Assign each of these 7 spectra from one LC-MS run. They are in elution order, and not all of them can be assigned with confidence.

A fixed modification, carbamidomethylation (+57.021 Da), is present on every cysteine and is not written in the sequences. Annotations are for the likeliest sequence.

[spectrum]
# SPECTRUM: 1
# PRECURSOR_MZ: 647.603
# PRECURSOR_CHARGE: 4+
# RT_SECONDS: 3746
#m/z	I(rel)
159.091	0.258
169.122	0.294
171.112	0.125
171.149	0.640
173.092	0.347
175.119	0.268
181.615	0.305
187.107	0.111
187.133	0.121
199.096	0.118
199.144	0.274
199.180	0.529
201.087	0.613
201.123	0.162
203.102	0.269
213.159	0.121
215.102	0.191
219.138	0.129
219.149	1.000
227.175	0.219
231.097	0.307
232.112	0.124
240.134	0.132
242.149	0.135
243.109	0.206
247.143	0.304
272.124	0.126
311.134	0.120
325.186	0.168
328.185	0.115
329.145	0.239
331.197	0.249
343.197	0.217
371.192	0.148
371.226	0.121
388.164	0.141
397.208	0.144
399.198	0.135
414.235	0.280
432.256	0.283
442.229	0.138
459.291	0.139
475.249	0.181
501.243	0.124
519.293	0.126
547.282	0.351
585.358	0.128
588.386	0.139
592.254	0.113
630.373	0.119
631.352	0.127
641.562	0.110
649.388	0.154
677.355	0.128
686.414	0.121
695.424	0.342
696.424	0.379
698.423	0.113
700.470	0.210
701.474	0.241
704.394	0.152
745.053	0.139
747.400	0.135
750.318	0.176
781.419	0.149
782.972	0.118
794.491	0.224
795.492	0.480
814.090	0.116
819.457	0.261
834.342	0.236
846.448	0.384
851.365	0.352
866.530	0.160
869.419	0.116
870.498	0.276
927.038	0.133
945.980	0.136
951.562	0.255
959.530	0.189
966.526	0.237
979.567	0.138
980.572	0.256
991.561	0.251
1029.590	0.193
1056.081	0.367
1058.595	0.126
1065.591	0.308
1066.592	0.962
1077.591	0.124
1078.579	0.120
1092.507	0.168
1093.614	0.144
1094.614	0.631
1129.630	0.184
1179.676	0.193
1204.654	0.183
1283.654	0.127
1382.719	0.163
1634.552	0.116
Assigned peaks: 331.197 [y3 +PSK]; 459.291 [y4 +K]; 686.414 [y6 +NL]; 846.448 [y7 +C]; 959.530 [y8 +L]; 1058.595 [y9 +V]; 1129.630 [y10 +A]; 870.498 [y15 2+]; 927.038 [y16 2+ +L]; 991.561 [y17 2+ +E]; 1056.081 [y18 2+ +E]; 704.394 [y18 3+]; 747.400 [y19 3+ +E]; 247.143 [b2 +FV]; 219.149 [a2]
Potential peptides:
1. FVTEEELNQRLVAVLCNLKPSK (prob. 0.99)
Molecular formula: C114H191N31O35S
Cleavages seen: 13 of 21
Likely interfering peptide: VVNNAVFFLIR [z=2] - 175.119 [y1]; 199.144 [b2]; 695.424 [y5]; 794.491 [y6]; 979.567 [y8]; 1093.614 [y9]

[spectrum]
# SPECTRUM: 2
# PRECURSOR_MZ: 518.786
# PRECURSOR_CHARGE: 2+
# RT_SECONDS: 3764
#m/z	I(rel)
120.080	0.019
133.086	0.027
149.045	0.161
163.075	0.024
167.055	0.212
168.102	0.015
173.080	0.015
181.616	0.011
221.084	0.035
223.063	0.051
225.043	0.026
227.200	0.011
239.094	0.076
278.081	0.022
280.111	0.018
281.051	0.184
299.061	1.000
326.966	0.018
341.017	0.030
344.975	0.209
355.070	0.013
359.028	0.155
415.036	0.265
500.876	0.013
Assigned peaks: 280.111 [a2]; 120.080 [F immonium]
Potential peptides:
1. CFLAWLVK (prob. 0.60)
2. other (prob. 0.40)

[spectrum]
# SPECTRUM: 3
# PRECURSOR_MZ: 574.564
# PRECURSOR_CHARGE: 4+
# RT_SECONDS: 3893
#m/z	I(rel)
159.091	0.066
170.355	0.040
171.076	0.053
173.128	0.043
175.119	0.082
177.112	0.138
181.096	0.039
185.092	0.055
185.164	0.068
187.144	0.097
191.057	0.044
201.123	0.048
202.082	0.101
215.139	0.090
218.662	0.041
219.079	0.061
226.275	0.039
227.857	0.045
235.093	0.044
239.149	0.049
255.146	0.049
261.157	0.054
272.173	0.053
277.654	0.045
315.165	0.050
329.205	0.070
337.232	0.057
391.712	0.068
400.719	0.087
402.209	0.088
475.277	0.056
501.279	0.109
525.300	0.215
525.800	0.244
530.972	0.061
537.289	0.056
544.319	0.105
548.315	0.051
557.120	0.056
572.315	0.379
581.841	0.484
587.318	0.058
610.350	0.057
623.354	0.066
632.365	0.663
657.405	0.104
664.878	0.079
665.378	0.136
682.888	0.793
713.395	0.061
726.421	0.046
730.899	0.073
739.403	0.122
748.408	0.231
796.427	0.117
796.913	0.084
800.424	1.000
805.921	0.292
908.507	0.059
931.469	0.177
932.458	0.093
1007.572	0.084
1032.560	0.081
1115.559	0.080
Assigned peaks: 175.119 [y1 +R]; 272.173 [y2 +P]; 548.315 [y4 +YL]; 525.300 [y8 2+]; 581.841 [y9 2+ +L]; 632.365 [y10 2+ +T]; 682.888 [y11 2+ +T]; 748.408 [y12 2+ +M]; 805.921 [y13 2+ +D]; 402.209 [b4]; 501.279 [b5 +V]; 572.315 [b6 +A]; 800.424 [b8 +LD]; 400.719 [b8 2+]; 931.469 [b9 +M]; 730.899 [b14 2+]; 255.146 [y2-NH3]; 1032.560 [y8-NH3]; 623.354 [y10-H2O 2+]; 739.403 [y12-H2O 2+]; 796.913 [y13-H2O 2+]; 277.654 [b6-H2O 2+]; 391.712 [b8-H2O 2+]; 1115.559 [b11-H2O]; 544.319 [a6]; 187.144 [int TL-CO]; 215.139 [int TL]; 525.800 [y8 2+ iso1]
Potential peptides:
1. SGTRVALDMTTLTIMRYLPR (prob. 0.99)
Molecular formula: C99H171N29O29S2
Cleavages seen: 13 of 19

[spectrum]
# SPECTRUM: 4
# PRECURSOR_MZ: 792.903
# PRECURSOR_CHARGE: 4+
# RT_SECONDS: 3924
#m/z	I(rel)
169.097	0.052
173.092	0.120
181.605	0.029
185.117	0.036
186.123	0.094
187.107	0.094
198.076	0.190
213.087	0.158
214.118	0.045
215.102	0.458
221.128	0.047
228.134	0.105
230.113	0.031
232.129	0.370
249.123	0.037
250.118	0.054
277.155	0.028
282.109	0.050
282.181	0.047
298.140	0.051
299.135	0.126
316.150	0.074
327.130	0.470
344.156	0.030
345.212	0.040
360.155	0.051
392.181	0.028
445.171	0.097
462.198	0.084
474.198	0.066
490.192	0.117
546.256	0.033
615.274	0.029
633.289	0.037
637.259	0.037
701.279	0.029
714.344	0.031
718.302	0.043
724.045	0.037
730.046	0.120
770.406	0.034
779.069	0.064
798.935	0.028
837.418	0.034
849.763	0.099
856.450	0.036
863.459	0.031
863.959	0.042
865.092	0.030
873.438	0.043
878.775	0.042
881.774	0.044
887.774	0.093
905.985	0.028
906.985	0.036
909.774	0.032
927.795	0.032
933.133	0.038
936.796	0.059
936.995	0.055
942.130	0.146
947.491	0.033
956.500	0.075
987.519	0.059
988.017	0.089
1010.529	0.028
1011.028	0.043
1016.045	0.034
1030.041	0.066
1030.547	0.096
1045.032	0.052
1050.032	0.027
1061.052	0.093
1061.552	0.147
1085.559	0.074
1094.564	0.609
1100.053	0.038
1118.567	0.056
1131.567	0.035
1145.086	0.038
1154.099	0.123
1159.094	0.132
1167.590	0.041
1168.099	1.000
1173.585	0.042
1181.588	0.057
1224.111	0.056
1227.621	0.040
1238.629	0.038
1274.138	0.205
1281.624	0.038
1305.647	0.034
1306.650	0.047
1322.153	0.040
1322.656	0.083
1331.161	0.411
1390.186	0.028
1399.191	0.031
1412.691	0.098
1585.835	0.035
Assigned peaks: 232.129 [y2 +NV]; 345.212 [y3 +L]; 215.102 [b2 +VD]; 316.150 [b3 +T]; 798.935 [b14 2+]; 856.450 [b15 2+ +D]; 905.985 [b16 2+ +V]; 1030.041 [b18 2+ +TF]; 1094.564 [b19 2+ +E]; 730.046 [b19 3+]; 1168.099 [b20 2+ +F]; 779.069 [b20 3+]; 1274.138 [b22 2+ +PD]; 849.763 [b22 3+]; 1331.161 [b23 2+ +N]; 887.774 [b23 3+]; 1412.691 [b24 2+ +Y]; 942.130 [b24 3+]; 214.118 [y2-H2O]; 298.140 [b3-H2O]; 546.256 [b5-H2O]; 633.289 [b6-H2O]; 1085.559 [b19-H2O 2+]; 1159.094 [b20-H2O 2+]; 1322.153 [b23-H2O 2+]; 1322.656 [b23-NH3 2+]; 187.107 [a2]; 213.087 [int PD]; 221.128 [int TF-CO]; 228.134 [int LN]; 249.123 [int TF]; 277.155 [int YL]; 327.130 [int PDN]; 360.155 [int FPD]; 474.198 [int FPDN]; 490.192 [int PDNY]; 1030.547 [b18 2+ iso1]
Potential peptides:
1. VDTFTSVYKKLTGRDVTFEFPDNYLNV (prob. 0.99)
Molecular formula: C146H218N34O45
Cleavages seen: 12 of 26

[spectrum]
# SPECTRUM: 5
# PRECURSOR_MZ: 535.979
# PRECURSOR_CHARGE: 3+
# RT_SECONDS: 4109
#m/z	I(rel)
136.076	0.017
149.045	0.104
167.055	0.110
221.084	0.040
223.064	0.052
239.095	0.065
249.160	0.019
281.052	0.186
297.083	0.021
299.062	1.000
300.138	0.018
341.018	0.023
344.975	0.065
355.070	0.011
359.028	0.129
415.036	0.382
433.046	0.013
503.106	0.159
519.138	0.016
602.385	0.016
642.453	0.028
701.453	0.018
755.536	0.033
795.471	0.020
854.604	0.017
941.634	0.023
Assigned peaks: 602.385 [y5]; 701.453 [y6 +V]
Potential peptides:
1. FSVGLSGGSLVQLLTK (prob. 0.60)
2. other (prob. 0.40)

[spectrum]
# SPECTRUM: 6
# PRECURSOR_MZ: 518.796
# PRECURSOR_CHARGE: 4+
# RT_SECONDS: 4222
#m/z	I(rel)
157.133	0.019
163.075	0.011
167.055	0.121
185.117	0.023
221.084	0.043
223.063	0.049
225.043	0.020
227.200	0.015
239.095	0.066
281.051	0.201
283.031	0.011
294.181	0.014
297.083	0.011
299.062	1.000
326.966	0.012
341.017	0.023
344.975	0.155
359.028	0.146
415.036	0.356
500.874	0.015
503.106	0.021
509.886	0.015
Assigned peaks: 294.181 [y2 +FK]; 157.133 [a2]
Potential peptides:
1. ALALKLFEINAFKFGDFK (prob. 0.60)
2. other (prob. 0.40)

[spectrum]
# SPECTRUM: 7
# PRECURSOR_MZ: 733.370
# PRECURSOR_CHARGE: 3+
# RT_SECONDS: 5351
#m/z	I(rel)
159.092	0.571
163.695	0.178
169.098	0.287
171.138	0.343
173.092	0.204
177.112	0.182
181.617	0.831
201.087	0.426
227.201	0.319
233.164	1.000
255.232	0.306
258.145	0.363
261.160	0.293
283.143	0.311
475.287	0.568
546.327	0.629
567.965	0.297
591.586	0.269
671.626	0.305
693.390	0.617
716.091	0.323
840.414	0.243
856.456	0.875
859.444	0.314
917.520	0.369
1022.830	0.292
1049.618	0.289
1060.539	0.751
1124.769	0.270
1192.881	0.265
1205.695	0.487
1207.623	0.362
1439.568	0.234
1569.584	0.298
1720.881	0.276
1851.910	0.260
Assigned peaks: 475.287 [y4]; 546.327 [y5 +A]; 693.390 [y6 +F]; 856.456 [y7 +Y]; 1060.539 [y9 +GF]; 1207.623 [y10 +F]; 261.160 [b2 +FI]; 258.145 [y2-NH3]; 233.164 [a2]; 173.092 [int AT]; 159.092 [W immonium]
Potential peptides:
1. FIATDVWGTFGFYFASLQK (prob. 0.90)
Molecular formula: C109H148N22O27
Cleavages seen: 7 of 18

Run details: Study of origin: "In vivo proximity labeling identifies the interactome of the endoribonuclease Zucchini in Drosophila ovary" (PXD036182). The specimen is from Drosophila melanogaster. Recorded for this sample: material: ovary; extract: streptavidin-enriched biotinylated peptides. Proteolytic enzyme: trypsin. Mass spectrometer Orbitrap Eclipse, fragmentation HCD.